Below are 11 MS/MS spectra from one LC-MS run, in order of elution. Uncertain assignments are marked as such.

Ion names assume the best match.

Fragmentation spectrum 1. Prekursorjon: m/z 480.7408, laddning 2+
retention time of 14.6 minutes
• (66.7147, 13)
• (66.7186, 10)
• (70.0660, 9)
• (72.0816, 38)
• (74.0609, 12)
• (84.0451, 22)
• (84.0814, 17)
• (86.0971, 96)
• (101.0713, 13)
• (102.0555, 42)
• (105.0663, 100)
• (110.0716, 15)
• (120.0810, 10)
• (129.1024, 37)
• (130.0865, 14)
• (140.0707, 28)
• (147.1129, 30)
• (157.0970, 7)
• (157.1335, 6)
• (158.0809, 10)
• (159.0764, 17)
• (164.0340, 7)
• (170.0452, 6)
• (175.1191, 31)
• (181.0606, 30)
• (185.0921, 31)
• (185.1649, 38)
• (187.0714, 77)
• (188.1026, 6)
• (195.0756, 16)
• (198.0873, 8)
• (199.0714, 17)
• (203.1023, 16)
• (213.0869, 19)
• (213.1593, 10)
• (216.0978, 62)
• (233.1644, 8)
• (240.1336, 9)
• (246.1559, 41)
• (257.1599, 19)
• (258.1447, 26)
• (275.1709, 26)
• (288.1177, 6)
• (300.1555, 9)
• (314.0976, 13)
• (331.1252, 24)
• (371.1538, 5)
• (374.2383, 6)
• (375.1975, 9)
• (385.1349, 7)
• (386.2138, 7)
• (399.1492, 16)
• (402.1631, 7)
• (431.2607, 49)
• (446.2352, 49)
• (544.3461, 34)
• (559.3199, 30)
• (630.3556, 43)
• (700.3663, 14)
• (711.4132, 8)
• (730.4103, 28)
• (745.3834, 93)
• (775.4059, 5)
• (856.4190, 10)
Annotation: y1 +R at 175.1191; y2 +A at 246.1559; y3 +E at 375.1975; y4 +A at 446.2352; y5 +L at 559.3199; y6 +A at 630.3556; y7 +D at 745.3834; b2 +SQ at 216.0978; b3 +D at 331.1252; b4 +A at 402.1631; y8-NH3 at 856.4190; b2-H2O at 198.0873; b2-NH3 at 199.0714; b3-NH3 at 314.0976; b4-NH3 at 385.1349; a2 at 188.1026; internal-DAL at 300.1555; immonium E-H2O at 84.0451; immonium L/I at 86.0971; immonium Q at 101.0713; immonium E at 102.0555
Sequence: SQDALAEAR (confidence 0.90)
Likely also present: ETGELGVQK, 2+, precursor 480.75. Ions: y1 at 147.1129; y2 at 275.1709; b3 at 288.1177; y3 at 374.2383; y4 at 431.2607; y5 at 544.3461; y7 at 730.4103

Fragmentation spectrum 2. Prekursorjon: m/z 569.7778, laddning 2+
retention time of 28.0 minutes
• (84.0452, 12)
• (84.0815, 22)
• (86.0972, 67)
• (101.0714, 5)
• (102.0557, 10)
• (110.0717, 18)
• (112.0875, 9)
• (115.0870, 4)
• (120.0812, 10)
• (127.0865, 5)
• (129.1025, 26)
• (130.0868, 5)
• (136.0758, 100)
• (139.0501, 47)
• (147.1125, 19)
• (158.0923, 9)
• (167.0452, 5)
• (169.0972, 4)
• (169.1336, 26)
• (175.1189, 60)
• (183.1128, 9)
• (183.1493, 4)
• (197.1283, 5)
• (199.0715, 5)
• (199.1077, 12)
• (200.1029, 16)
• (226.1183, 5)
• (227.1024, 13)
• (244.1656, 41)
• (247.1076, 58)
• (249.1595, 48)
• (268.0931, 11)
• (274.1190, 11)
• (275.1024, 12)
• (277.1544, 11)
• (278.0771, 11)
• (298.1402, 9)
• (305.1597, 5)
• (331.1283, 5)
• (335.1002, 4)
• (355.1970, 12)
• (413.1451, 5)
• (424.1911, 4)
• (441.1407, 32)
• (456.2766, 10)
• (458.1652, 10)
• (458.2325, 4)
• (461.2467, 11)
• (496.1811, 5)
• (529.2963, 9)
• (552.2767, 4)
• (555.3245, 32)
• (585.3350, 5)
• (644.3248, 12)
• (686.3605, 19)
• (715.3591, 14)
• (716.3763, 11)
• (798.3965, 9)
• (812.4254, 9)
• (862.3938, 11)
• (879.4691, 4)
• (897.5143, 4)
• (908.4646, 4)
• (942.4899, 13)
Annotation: -
Sequence: no reliable match

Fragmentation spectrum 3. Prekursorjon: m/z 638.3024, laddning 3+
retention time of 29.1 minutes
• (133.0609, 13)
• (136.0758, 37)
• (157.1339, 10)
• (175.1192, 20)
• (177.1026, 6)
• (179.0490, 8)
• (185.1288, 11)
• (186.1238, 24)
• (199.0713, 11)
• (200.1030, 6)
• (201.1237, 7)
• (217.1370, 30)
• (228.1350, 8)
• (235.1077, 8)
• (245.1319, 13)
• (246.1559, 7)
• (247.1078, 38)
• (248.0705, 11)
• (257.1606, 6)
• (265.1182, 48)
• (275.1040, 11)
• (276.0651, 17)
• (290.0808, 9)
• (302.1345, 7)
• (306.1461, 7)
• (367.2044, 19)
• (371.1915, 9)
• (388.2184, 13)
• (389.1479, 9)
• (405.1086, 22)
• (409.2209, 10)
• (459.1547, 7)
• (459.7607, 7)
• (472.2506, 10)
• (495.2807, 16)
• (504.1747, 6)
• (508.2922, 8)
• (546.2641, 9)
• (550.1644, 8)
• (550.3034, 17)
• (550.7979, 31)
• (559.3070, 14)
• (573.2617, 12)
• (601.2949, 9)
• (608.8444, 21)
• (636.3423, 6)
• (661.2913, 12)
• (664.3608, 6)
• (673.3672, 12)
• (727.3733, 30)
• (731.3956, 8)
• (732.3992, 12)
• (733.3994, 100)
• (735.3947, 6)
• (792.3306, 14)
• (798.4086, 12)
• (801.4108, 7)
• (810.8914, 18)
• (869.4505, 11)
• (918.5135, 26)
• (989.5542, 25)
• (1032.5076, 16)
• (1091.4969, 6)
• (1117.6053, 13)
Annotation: -
Sequence: unassigned

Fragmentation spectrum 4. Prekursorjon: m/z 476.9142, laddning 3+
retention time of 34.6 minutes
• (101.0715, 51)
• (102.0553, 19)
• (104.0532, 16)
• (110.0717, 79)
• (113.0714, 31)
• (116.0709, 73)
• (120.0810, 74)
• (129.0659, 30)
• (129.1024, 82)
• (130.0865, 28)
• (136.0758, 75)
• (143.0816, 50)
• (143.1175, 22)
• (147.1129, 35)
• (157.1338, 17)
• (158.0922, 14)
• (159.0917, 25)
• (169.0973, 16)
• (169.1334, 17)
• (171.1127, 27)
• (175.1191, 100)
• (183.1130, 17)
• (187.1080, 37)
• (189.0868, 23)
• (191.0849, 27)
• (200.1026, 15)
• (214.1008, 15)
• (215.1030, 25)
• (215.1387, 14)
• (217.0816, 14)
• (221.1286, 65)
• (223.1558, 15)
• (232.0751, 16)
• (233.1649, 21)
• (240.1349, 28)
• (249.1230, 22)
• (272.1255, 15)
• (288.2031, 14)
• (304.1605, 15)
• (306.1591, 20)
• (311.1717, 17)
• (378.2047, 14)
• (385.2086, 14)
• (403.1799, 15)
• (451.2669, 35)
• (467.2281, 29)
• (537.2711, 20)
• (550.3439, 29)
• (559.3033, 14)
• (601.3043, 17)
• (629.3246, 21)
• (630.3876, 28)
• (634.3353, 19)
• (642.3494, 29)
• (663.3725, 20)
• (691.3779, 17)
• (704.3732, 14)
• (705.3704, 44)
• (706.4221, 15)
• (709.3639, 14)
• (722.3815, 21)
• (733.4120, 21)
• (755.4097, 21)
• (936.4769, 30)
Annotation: -
Sequence: no peptide assigned

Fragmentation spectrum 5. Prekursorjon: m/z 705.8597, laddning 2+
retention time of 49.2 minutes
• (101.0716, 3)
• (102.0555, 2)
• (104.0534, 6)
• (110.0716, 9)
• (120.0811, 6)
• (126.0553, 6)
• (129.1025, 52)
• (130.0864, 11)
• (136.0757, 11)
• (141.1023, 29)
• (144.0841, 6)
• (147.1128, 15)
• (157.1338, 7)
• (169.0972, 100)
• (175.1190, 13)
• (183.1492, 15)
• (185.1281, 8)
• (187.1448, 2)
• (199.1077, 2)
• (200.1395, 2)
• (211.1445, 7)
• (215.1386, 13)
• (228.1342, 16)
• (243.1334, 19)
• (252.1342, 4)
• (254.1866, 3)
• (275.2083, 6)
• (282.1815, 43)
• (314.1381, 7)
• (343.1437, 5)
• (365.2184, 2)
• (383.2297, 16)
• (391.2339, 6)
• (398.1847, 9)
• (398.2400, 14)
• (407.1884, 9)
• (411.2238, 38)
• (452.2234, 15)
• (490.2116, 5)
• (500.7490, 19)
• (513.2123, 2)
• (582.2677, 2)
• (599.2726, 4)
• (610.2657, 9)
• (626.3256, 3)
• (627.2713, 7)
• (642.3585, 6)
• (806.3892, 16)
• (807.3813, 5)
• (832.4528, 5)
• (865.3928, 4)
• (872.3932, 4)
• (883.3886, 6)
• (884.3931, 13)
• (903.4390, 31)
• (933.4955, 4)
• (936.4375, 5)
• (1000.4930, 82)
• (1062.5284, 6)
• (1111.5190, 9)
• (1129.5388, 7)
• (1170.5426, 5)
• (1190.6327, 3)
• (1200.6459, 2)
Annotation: -
Sequence: not identified

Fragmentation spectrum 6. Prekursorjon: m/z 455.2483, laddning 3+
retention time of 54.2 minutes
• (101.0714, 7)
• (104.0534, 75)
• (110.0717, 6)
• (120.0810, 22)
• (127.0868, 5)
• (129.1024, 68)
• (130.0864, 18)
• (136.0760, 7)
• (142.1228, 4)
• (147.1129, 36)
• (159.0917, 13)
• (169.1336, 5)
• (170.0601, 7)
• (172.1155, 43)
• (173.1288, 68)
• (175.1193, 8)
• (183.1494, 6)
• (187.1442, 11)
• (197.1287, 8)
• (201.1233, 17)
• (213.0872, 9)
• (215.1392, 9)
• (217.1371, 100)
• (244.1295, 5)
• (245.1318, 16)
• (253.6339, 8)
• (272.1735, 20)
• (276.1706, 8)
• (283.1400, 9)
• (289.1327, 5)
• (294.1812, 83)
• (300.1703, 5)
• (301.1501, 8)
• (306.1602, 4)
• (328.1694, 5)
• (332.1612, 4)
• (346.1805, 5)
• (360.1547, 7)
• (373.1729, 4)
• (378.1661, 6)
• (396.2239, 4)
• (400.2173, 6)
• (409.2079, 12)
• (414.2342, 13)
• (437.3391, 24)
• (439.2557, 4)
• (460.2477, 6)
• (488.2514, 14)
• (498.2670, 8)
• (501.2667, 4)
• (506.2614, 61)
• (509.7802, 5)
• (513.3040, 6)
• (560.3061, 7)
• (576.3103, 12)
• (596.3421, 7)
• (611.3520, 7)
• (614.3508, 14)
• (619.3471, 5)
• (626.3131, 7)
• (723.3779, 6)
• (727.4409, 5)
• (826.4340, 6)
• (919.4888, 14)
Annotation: -
Sequence: no reliable match

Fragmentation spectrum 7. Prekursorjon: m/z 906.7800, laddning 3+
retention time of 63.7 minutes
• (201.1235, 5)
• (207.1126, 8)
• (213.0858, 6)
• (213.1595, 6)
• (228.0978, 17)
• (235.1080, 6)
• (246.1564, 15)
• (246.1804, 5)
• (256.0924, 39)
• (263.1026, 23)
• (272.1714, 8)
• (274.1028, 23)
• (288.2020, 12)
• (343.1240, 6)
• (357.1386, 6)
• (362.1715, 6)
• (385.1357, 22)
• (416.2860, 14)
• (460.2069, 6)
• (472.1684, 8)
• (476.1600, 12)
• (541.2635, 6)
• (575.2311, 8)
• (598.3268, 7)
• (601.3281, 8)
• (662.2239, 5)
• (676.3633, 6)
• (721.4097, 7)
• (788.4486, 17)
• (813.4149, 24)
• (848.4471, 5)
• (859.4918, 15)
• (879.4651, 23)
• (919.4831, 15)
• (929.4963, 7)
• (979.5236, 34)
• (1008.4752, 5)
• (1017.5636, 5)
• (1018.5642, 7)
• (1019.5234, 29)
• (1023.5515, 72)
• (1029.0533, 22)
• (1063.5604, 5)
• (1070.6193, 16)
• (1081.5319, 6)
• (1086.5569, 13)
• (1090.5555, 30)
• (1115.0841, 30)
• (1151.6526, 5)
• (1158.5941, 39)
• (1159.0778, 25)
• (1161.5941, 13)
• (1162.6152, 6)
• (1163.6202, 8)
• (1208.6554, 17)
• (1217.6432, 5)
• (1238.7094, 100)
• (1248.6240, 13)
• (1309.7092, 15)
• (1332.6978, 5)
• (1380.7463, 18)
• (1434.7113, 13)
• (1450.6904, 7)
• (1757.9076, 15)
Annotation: -
Sequence: unidentified

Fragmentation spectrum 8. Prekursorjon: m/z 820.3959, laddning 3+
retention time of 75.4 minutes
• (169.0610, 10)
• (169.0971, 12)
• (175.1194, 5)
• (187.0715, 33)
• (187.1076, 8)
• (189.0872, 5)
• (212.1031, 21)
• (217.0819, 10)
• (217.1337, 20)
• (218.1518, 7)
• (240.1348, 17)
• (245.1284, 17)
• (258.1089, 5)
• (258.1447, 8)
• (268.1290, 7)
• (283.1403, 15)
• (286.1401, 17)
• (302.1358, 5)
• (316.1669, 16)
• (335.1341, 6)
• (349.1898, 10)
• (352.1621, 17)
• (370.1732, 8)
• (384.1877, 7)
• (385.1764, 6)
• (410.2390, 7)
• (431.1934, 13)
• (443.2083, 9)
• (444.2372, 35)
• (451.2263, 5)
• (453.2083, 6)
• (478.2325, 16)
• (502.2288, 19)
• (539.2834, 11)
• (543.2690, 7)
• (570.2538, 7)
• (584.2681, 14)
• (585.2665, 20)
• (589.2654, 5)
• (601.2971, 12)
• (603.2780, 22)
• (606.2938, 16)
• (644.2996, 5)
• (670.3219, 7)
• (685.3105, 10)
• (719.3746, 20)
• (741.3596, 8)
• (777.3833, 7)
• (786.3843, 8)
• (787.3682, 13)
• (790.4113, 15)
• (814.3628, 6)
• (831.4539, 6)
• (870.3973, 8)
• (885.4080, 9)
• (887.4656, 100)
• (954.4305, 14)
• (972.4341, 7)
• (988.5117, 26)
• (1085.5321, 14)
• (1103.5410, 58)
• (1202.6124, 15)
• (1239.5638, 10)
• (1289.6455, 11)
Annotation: -
Sequence: no confident match
Part of the spectrum fits: EGVPFANATPNASVDTPALQEMAK, 3+, precursor 820.07. Ions: b2 at 187.0715; y2 at 218.1518; b3 at 286.1401; y3 at 349.1898; y4 at 478.2325; b6 at 601.2971; y5 at 606.2938; y6 at 719.3746; y7 at 790.4113; y8 at 887.4656; y9 at 988.5117; y10 at 1103.5410; y11 at 1202.6124; y12 at 1289.6455

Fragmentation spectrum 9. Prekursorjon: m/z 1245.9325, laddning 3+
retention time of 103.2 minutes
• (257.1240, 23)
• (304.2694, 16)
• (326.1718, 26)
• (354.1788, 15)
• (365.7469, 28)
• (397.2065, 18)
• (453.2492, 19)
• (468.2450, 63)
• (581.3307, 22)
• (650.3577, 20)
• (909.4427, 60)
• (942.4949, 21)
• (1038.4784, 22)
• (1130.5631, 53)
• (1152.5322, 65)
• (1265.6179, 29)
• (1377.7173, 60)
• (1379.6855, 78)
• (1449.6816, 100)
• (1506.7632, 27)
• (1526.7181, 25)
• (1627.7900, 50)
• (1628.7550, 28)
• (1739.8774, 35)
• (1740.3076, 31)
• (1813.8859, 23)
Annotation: -
Sequence: no reliable match

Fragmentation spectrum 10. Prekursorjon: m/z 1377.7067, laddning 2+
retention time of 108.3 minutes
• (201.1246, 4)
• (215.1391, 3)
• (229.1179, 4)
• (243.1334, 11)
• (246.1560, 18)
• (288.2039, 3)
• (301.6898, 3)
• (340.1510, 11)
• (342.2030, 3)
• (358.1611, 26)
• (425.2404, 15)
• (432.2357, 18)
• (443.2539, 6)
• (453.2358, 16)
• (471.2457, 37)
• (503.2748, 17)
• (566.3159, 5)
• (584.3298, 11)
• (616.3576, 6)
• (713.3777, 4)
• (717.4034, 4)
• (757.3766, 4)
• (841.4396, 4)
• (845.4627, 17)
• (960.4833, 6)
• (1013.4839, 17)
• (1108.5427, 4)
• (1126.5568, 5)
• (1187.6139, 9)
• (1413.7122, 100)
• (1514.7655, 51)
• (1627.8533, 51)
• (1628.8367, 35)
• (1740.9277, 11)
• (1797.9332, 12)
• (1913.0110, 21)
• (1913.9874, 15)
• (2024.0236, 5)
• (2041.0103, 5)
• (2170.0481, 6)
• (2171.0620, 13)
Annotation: -
Sequence: no reliable match

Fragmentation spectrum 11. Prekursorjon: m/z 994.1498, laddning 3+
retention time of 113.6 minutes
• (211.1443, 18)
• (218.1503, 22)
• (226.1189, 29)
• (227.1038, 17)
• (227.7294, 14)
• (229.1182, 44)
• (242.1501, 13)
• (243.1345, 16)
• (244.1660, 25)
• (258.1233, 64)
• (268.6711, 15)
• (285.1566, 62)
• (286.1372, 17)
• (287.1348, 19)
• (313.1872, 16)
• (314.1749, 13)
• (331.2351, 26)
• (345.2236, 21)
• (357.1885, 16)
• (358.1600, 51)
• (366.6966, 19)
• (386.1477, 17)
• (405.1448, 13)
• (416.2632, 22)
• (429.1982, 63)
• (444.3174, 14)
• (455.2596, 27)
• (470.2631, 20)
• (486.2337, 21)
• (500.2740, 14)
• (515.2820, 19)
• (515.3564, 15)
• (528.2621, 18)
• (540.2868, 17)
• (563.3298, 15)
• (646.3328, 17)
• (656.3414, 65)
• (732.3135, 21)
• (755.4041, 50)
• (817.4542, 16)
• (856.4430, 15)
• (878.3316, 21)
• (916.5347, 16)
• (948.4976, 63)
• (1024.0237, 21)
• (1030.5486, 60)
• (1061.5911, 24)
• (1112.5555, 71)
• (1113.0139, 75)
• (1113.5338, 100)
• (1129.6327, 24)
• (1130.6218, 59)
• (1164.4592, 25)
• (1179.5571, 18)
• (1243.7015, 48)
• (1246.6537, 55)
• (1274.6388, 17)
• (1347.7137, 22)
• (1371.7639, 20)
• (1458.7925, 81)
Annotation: -
Sequence: unidentified

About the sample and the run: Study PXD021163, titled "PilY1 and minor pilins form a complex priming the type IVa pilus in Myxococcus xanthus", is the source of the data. Sample from Myxococcus xanthus DK 1622. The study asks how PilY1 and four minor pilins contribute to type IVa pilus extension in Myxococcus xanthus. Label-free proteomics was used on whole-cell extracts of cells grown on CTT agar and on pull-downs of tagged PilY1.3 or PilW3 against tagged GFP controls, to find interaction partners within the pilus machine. Proteins were subjected to digestion with trypsin. The experiment used Q Exactive as its mass spectrometer.